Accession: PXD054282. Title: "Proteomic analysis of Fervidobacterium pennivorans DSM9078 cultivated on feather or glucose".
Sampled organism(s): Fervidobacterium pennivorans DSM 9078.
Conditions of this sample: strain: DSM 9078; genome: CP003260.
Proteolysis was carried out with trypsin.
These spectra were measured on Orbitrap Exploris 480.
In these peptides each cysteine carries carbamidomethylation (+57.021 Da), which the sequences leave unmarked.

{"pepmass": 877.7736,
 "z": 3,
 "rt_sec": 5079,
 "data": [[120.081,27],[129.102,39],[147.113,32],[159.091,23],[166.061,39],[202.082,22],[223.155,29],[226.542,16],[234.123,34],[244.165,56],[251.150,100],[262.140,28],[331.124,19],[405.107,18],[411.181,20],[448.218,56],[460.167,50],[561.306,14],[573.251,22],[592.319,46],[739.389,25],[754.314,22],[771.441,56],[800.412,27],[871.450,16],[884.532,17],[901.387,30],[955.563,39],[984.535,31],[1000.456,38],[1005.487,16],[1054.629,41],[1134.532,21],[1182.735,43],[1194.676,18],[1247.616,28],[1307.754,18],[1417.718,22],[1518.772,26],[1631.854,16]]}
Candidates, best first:
- LHCEDVFVITGILEEHFPNHPK (very strong, 99%)
Molecular formula: C120H179N31O34S | Monoisotopic mass: 2630.2951 Da | Precursor error: +1.5 ppm | Intensity explained: 49% | Source protein: Uncharacterized protein (Ferpe_1141, H9UCJ9) | Position in protein: 58-79 | Order taken from the database: L1-H2, E4-V6, G11-I12, E15-H16, P18-H20
Marked peaks: 120.081 imm F; 129.102 y1-H2O; 147.113 y1; 223.155 a2; 244.165 y2; 251.150 b2; 405.107 internal CED; 411.181 b3; 592.319 y5; 739.389 y6; 754.314 b6; 901.387 b7; 1000.456 b8; 1005.487 y8; 1134.532 y9; 1247.616 y10; 1417.718 y12; 1518.772 y13; 1631.854 y14
Probable co-eluting peptide: SNEEIKVALPLIWDK (2+), giving 202.082 b2; 262.140 y2; 331.124 b3; 448.218 y3; 460.167 b4; 561.306 y4; 573.251 b5; 771.441 y6; 800.412 b7; 871.450 b8; 955.563 y8; 984.535 b9; 1054.629 y9; 1194.676 b11; 1307.754 b12